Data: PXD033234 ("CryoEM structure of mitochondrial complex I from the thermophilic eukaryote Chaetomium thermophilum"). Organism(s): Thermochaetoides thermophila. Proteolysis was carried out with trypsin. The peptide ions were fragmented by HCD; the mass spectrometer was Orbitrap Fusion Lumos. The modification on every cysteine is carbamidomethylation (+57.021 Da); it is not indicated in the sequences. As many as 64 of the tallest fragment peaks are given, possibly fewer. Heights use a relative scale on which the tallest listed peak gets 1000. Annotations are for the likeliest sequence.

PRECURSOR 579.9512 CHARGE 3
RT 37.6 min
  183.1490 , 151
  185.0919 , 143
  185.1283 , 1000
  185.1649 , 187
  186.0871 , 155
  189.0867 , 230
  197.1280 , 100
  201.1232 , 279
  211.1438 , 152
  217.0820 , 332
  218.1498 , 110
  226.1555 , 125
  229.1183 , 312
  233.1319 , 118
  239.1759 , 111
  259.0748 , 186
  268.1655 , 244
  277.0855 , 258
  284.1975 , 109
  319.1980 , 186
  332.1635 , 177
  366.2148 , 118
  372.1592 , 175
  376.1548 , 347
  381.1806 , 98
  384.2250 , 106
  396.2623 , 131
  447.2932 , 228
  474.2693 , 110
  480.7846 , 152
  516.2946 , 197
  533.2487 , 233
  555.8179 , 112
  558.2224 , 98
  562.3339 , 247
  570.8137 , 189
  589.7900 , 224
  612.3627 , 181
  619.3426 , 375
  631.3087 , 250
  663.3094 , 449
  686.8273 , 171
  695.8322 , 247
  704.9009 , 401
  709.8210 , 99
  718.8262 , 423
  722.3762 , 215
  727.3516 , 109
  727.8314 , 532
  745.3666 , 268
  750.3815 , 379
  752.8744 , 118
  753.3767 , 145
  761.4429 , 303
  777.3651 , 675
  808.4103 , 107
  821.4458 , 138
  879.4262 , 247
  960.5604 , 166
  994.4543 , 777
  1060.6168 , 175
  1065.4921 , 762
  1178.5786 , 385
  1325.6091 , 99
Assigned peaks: 218.1498 y2+ +AK, 319.1980 y3+ +T, 447.2932 y4+ +K, 619.3426 y6+ +GD, 750.3815 y7+ +M, 879.4262 y8+ +E, 994.4543 y9+ +D, 1065.4921 y10+ +A, 533.2487 y10++, 1178.5786 y11+ +L, 589.7900 y11++, 1325.6091 y12+ +M[+15.9949], 663.3094 y12++, 727.8314 y13++ +E, 777.3651 y14++ +V, 185.1283 b2+ +AL, 284.1975 b3+ +V, 201.1232 y2-NH3+, 631.3087 y12-CH4SO++, 695.8322 y13-CH4SO++, 718.8262 y13-H2O++, 745.3666 y14-CH4SO++, 229.1183 int VE, 259.0748 int EM[+15.9949]-H2O, 277.0855 int EM[+15.9949], 332.1635 int M[+15.9949]LA, 376.1548 int VEM[+15.9949]
Possible identities:
1) ALVEM[+15.9949]LADEMGDKTAK - very high, 99%
Chemical formula: C72H124N18O27S2
Mass error: -0.4 ppm
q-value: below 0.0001
Taxon: Chaetomium thermophilum
Neutral mass: 1736.832 Da
Order taken from the database: A1-L2, G11-D12, A15-K16